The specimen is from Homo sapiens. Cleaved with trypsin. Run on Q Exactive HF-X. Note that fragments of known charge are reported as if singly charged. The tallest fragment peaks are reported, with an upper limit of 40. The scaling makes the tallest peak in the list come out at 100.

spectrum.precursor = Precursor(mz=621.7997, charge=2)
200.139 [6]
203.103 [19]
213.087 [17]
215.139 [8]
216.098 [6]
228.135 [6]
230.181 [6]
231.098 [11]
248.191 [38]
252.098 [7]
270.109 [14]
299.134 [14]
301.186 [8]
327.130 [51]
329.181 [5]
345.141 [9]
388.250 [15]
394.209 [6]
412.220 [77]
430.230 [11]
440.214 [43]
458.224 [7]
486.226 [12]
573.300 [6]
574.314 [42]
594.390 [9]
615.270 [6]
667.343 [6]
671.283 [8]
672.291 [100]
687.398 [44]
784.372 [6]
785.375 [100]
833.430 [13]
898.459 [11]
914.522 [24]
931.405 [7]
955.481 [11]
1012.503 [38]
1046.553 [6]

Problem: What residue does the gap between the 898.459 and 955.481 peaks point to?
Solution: Subtraction gives 57.022, which matches the residue mass of glycine (G) (57.021).

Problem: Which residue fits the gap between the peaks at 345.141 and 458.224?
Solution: Difference 113.083, in line with leucine or isoleucine (L/I) (residue mass 113.084).

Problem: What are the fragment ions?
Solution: 203.103 -> a2 | 213.087 -> b2-H2O | 216.098 -> int TGG | 228.135 -> int GGI | 230.181 -> y2-H2O | 231.098 -> b2 | 248.191 -> y2 | 270.109 -> b3-H2O | 327.130 -> b4-H2O | 329.181 -> int TGGI | 345.141 -> b4 | 388.250 -> y4-H3PO4 | 430.230 -> a5 | 440.214 -> b5-H2O | 458.224 -> b5 | 486.226 -> y4 | 574.314 -> y6-H3PO4 | 615.270 -> y5 | 672.291 -> y6 | 687.398 -> y7-H3PO4 | 785.375 -> y7 | 898.459 -> y8 | 914.522 -> y10-H3PO4 | 955.481 -> y9 | 1012.503 -> y10

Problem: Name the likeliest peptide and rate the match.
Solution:
1) ETGGILGEGT[+79.9663]PK[+4.0251], high